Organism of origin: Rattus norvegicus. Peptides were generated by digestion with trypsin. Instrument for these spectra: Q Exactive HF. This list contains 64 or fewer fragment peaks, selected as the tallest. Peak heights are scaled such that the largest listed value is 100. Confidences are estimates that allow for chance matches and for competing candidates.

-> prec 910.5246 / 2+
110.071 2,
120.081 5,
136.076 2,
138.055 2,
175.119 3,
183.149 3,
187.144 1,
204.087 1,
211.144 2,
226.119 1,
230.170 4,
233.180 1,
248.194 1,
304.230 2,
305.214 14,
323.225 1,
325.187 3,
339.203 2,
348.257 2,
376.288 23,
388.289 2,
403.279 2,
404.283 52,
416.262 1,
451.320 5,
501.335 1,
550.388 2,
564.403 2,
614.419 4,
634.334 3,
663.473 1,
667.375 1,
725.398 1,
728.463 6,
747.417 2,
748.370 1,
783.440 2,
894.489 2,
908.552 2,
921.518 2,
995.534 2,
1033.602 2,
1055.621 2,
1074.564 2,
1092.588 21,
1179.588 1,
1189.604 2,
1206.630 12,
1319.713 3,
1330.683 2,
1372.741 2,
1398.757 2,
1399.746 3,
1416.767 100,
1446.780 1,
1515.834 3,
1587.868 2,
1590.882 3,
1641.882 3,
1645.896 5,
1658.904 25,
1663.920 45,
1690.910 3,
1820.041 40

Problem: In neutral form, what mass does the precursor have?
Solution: 1819.035 Da, from (m/z − 1.00728) × 2.

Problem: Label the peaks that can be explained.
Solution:
175.12 y1
416.26 y4
634.33 y6
747.42 y7
894.49 y8
995.53 y9
1092.59 y10
1206.63 y11
1319.71 y12
1416.77 y13
404.28 b1
501.34 b2
614.42 b3
728.46 b4
1189.60 y11-NH3
1398.76 y13-H2O
1399.75 y13-NH3
908.55 b6-H2O
1055.62 b7-H2O
376.29 a1
1820.04 p
183.15 internal PI-CO
211.14 internal PI
325.19 internal PIN
120.08 imm. F
305.21 tag ion

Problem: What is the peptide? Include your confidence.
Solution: {"[TMTpro]-VPINPTFISMAIGR": 0.99}